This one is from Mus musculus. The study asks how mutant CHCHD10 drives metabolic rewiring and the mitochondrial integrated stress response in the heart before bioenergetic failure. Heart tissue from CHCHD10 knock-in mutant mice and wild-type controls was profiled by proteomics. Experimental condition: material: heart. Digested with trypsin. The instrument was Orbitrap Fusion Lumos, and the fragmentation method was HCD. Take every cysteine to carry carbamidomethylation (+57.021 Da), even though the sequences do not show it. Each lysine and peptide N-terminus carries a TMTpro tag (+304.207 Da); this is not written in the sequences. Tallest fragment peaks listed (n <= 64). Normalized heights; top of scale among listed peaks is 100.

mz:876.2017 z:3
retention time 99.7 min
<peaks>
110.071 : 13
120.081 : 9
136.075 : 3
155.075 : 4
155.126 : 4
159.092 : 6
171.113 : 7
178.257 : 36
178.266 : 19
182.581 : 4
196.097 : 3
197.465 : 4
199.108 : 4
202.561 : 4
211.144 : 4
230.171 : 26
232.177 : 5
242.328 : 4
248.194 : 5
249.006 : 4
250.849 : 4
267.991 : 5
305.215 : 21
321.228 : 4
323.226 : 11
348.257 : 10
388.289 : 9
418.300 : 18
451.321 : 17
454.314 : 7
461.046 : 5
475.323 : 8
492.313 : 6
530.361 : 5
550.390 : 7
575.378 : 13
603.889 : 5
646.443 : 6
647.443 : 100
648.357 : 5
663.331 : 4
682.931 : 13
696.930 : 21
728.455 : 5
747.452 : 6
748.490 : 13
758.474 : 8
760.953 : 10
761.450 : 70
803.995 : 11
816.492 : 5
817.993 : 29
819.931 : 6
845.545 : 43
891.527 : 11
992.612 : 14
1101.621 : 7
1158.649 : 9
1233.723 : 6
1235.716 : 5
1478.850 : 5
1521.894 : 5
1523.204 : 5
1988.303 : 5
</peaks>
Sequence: IGKLEGWELFPTPKV
Conf.: 0.99
Calculated monoisotopic mass: 2625.5716 Da
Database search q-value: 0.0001
Organism: Mus musculus
Neutral mass: 2625.583 Da
Order not fixed by the main ion series: L4-E5, K14-V15
Peak assignments: 120.081 is F immonium | 159.092 is W immonium | 171.113 is internal PT-CO | 199.108 is internal PT | 305.215 is cleaved tag | 418.300 is b1 | 454.314 is b3++ | 475.323 is b2 | 530.361 is internal PK | 550.390 is y2 | 575.378 is b5++ | 603.889 is b6++ | 647.443 is y3 | 696.930 is b7++ | 748.490 is y4 | 761.450 is b8++ | 817.993 is b9++ | 845.545 is y5 | 891.527 is b10++ | 992.612 is y6 | 1521.894 is b8